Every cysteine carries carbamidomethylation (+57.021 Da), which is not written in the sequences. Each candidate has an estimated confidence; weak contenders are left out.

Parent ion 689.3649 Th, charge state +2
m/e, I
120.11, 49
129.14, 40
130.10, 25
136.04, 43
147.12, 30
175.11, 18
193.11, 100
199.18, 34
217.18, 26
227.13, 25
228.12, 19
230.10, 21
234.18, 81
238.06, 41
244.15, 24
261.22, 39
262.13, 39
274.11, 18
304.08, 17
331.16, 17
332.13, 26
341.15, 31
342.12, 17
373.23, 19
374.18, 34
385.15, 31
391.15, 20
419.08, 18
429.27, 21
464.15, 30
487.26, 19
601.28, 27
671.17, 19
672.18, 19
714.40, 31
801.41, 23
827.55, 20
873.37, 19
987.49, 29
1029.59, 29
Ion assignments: y1 +K 147.12; y2 +N 261.22; y3 +I 374.18; y4 +L 487.26; y5 +N 601.28; y6 +I 714.40; y7 +L 827.55; y8 +C 987.49; b2 +NF 262.13; b3 +E 391.15; y1-18 129.14; b3-18 373.23; b7-18 873.37; a2 234.18; b2-18 or y2-17 244.15; imm F 120.11
Top candidate: NFECLINLINK - confident
Modifications: only the fixed ones; Calculated mass: 1376.7122 Da; Measured neutral mass: 1376.715 Da; Order not shown by the fragments: N1-F2

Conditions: The sample analysed here came from Plasmodium berghei anka. Conditions of this sample: strain: ANKA. Expect fragment mass errors of up to 0.5 m/z.